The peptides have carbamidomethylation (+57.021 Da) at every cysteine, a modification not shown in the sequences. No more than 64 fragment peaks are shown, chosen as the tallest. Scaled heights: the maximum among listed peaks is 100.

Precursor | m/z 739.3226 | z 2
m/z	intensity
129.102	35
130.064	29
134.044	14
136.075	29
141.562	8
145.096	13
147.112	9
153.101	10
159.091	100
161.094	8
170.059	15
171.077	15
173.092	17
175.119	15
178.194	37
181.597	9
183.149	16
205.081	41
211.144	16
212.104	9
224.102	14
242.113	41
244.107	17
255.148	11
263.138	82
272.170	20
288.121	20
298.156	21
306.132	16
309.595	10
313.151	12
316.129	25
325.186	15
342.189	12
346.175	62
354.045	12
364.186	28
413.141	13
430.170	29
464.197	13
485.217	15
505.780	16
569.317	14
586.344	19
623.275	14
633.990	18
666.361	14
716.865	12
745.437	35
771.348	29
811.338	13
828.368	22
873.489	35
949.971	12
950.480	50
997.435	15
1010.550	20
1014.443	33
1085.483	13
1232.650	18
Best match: WENPLMGWASTAD
Certainty: high
Modified residues: none
Calculated monoisotopic mass: 1476.6344 Da
Mass error: -2.5 ppm
Share of listed intensity explained: 31%
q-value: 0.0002
Observed mass: 1476.631 Da
Termini: one end was not made by the enzyme
Residues the ladder does not order: W1-E2, P4-M6
Fragment assignments: [(134.044, "y1"), (205.081, "y2"), (306.132, "y3"), (464.197, "y5"), (316.129, "b2"), (430.170, "b3"), (771.348, "b6"), (828.368, "b7"), (1014.443, "b8"), (1085.483, "b9"), (288.121, "y3-H2O"), (413.141, "b3-NH3"), (623.275, "b5-NH3"), (811.338, "b7-NH3"), (325.186, "int(NPL)"), (159.091, "imm W")]

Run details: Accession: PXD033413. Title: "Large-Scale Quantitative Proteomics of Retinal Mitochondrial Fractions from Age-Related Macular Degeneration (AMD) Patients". The sample derives from Homo sapiens. Conditions of this sample: material: retinal pigment epithelium, organelle-enriched fraction; clinical group: no AMD (Minnesota Grading System stage 1). Digestion of the proteins employed trypsin. Instrument for these spectra: Orbitrap Fusion Lumos.